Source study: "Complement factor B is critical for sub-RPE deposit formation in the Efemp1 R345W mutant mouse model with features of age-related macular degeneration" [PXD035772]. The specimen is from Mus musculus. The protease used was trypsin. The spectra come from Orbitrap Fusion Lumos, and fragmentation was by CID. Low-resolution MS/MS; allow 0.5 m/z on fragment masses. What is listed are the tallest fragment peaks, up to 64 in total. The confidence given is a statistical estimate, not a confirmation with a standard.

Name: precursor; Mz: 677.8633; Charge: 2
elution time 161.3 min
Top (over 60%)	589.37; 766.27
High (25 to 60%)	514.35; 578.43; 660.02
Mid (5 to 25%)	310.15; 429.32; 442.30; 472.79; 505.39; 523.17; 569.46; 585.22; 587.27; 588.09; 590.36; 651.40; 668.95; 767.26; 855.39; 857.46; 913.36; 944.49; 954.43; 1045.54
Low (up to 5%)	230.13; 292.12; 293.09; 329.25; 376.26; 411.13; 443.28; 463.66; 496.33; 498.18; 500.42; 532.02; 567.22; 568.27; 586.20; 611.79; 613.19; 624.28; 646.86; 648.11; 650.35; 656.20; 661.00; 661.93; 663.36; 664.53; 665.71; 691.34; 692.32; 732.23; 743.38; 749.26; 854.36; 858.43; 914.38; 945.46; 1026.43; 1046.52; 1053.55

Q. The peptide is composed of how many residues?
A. Residue count: 10.

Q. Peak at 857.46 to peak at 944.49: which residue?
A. The interval measures 87.03 and matches serine (S), residue mass 87.03.

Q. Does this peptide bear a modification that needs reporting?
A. Yes, this peptide has a TMT 6/10/11-plex tag on the N-terminus.

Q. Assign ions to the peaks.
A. 310.15: y2 +QY, 411.13: y3 +T, 498.18: y4 +S, 766.27: y7 +PGN, 913.36: y8 +F, 1026.43: y9 +L, 329.25: b1 +[TMT6plex]-V, 442.30: b2 +L, 589.37: b3 +F, 743.38: b5 +PG, 857.46: b6 +N, 944.49: b7 +S, 1045.54: b8 +T, 292.12: y2-H2O, 749.26: y7-NH3, 668.95: precursor-H2O²⁺, 443.28: b2 iso1, 590.36: b3 iso1, 767.26: y7 iso1, 858.43: b6 iso1, 914.38: y8 iso1, 945.46: b7 iso1, 1046.52: b8 iso1

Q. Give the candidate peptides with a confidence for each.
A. [TMT6plex]-VLFPGNSTQY
How sure: 99%

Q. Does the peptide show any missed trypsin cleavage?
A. None present.

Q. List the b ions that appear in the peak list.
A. b1, b2, b3, b5, b6, b7 and b8.

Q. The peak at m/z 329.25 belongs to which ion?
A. The ion b1 accounts for m/z 329.25: the first residue (V), charge 1+.

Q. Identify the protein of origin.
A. Microtubule-associated protein 1B (Map1b, P14873), residues 487 to 496.